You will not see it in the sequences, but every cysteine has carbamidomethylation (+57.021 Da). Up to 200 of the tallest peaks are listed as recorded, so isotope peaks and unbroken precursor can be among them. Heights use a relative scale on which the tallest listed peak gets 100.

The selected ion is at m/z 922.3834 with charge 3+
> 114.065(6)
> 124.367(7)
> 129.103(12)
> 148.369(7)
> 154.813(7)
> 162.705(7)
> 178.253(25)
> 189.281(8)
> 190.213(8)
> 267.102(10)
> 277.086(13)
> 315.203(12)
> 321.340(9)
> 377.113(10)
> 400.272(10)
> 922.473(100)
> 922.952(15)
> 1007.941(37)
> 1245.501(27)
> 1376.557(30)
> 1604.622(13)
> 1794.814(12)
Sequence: M[Oxidation]ESCLNPVVDDIMSGCDKECYAR (60%); else anything else (40%)
Measured neutral mass: 2764.128 Da
Explained peaks: 1007.941 y17^2, 1376.557 y11, 1245.501 y10, 277.086 b2, 377.113 ESC internal

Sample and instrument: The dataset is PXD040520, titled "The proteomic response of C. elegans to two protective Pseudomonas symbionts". Derived from Caenorhabditis elegans. Sample details: material: whole body; genotype: wild type; treatment: Pseudomonas lurida MYb11; time: 12 h post L4 (young adult); medium: peptone-free medium plates. Peptides were produced with trypsin as the protease. The spectra come from Orbitrap Fusion Lumos, and fragmentation was by HCD.